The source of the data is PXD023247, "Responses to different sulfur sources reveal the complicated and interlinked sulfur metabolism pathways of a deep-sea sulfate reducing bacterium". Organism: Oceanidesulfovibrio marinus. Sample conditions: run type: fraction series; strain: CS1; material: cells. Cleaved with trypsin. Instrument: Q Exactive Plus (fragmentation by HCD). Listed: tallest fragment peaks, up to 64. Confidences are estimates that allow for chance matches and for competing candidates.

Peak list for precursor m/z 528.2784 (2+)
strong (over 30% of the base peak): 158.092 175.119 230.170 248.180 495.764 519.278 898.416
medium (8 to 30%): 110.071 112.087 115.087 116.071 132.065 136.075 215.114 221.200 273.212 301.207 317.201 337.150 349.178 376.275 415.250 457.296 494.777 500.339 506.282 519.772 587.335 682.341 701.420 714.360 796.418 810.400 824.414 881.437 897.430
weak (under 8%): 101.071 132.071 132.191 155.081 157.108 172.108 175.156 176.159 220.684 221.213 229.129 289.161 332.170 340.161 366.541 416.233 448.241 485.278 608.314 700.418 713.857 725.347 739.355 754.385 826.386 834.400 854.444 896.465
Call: [TMT6plex]-SMAYQAR (99%)
PTMs: a TMT 6/10/11-plex tag on the N-terminus
Intensity explained: 40%
Bonds covered: 6 of 6
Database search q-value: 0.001
Observed mass: 1054.542 Da
Order not fixed by the main ion series: none
Identified fragments:
- imm(Q), 101.07
- imm(R-NH3), 112.09
- imm(Y), 136.08
- y1-H2O, 157.11
- y1-NH3, 158.09
- y1, 175.12
- y2-NH3, 229.13
- whole tag, 230.17
- b1, 317.20
- b2, 448.24
- b3, 519.28
- y5, 608.31
- b4, 682.34
- y6, 739.36
- b5, 810.40
- b6, 881.44